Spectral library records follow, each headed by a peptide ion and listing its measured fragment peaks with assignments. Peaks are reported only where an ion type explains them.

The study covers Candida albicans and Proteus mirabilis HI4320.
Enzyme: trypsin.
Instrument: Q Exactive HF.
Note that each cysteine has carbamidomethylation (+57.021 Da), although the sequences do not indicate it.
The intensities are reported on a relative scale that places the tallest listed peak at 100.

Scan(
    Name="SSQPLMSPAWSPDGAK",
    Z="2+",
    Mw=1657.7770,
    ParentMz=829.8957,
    peak_mz=np.array([129.0655, 129.1019, 130.0865, 147.0761, 147.1121, 157.0603, 157.0968, 159.0913, 169.0968, 175.0706, 183.1487, 185.0915, 191.0841, 198.0876, 211.1435, 213.0866, 216.0976, 218.1489, 219.0788, 226.1182, 238.1181, 256.1282, 270.1077, 274.1172, 275.1705, 285.1184, 295.1398, 300.1201, 303.1285, 313.1502, 332.1639, 339.2039, 341.1453, 342.1845, 355.1763, 382.1714, 387.1711, 390.1976, 400.1821, 442.2067, 469.2401, 487.2500, 513.2664, 526.2677, 556.2717, 574.2819, 597.3005, 626.2922, 654.2894, 760.3604, 910.4376, 928.4494, 997.4689, 1015.4816, 1146.5234, 1259.6073, 1356.6588]),
    rel_int=np.array([10, 8, 5, 7, 8, 19, 4, 9, 6, 7, 71, 6, 3, 4, 65, 4, 5, 4, 7, 3, 3, 8, 8, 3, 32, 18, 5, 3, 8, 6, 3, 4, 15, 14, 9, 3, 4, 5, 13, 19, 10, 100, 4, 2, 7, 56, 4, 3, 7, 24, 4, 62, 4, 35, 19, 4, 16]),
    assignment=["int. GA", "y1-H2O", "y1-NH3", "a2", "y1", "b2-H2O", "int. SP-CO", "imm W", "int. PA", "b2", "int. PL-CO", "int. SP", "int. MS-CO", "int. SQ-H2O", "int. PL", "int. PD", "int. SQ", "y2", "int. MS", "int. QP", "int. SPA-H2O", "int. SPA", "int. PDG", "int. WS", "y3", "b3-H2O", "int. SQP-H2O", "int. SPD", "b3", "int. SQP", "int. LMS", "int. QPL", "int. PDGA", "int. PLM", "int. PAW", "b4-H2O", "int. MSPA", "y4", "b4", "int. SPAW", "y5-H2O", "y5", "b5", "int. PLMSP", "y6-H2O", "y6", "int. PLMSPA", "b6-H2O", "int. PAWSPD", "y7", "y9-H2O", "y9", "y10-H2O", "y10", "y11", "y12", "y13"]
)
P(correct): 99%

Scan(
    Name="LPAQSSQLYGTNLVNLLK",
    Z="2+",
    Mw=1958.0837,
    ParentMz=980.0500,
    peak_mz=np.array([129.1022, 130.0864, 136.0753, 141.1018, 147.1125, 169.0974, 183.1490, 185.1650, 186.1235, 198.0869, 200.1035, 200.1388, 211.1440, 213.1584, 214.1174, 216.0979, 228.1329, 242.1488, 242.1856, 260.1960, 264.1705, 273.1193, 282.1798, 285.1193, 287.1335, 297.1552, 303.1279, 327.2031, 329.1817, 341.2185, 373.2789, 382.2462, 384.1881, 386.2036, 410.2418, 416.2139, 436.1810, 470.2986, 487.3240, 497.2759, 566.2998, 586.3940, 694.3560, 712.3613, 813.5290, 825.4444, 971.5876, 988.5070, 1045.5278, 1134.6534, 1247.7289, 1462.8182, 1549.8402]),
    rel_int=np.array([30, 24, 25, 18, 32, 32, 35, 6, 15, 12, 11, 19, 45, 6, 8, 28, 23, 11, 6, 41, 15, 6, 29, 8, 7, 100, 7, 23, 11, 15, 18, 7, 25, 10, 24, 11, 9, 12, 61, 11, 7, 27, 8, 31, 7, 20, 35, 14, 8, 28, 14, 7, 8]),
    assignment=["y1-H2O", "y1-NH3", "imm Y", "int. PA-CO", "y1", "int. PA", "a2", "int. LV-CO", "int. VN-CO", "int. QS-H2O", "int. AQ", "int. NL-CO", "b2", "int. LV", "int. VN", "int. QS", "int. NL", "int. QL", "y2-H2O", "y2", "b3-H2O", "int. GTN", "b3", "int. QSS-H2O", "int. AQS", "int. PAQ", "int. QSS", "int. NLV", "int. SQL", "int. NLL", "y3", "a4", "int. PAQS", "int. GTNL", "b4", "int. SSQL", "int. YGTN", "y4-NH3", "y4", "b5", "b6-H2O", "y5", "b7-H2O", "b7", "y7", "b8", "y9", "b9", "b10", "y10", "y11", "y13", "y14"]
)
P(correct): 99%

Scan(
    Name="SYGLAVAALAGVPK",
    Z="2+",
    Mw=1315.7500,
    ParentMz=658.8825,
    peak_mz=np.array([129.0663, 129.1024, 130.0869, 136.0758, 143.1183, 147.1129, 169.1337, 171.1133, 185.1298, 197.1280, 223.1077, 226.1550, 228.1351, 242.1495, 244.1654, 251.1021, 256.1676, 290.1139, 308.1241, 313.1875, 327.2019, 341.2195, 393.2130, 400.2563, 403.1965, 421.2094, 471.2940, 474.2369, 584.3766, 655.4190, 726.4471, 825.5189, 896.5527]),
    rel_int=np.array([16, 25, 19, 77, 13, 32, 4, 14, 6, 30, 100, 11, 7, 23, 74, 39, 7, 5, 64, 11, 14, 7, 8, 8, 7, 5, 9, 11, 5, 7, 14, 9, 7]),
    assignment=["int. AG", "y1-H2O", "y1-NH3", "imm Y", "int. GL-CO", "y1", "int. VP-CO", "int. GL", "int. LA", "int. VP", "a2", "y2-H2O", "int. AGV", "int. GLA", "y2", "b2", "int. AAL", "b3-H2O", "b3", "int. AVAA", "int. AALA", "int. GLAV", "a4", "y4", "b4-H2O", "b4", "y5", "b5-H2O", "y6", "y7", "y8", "y9", "y10"]
)
P(correct): 99%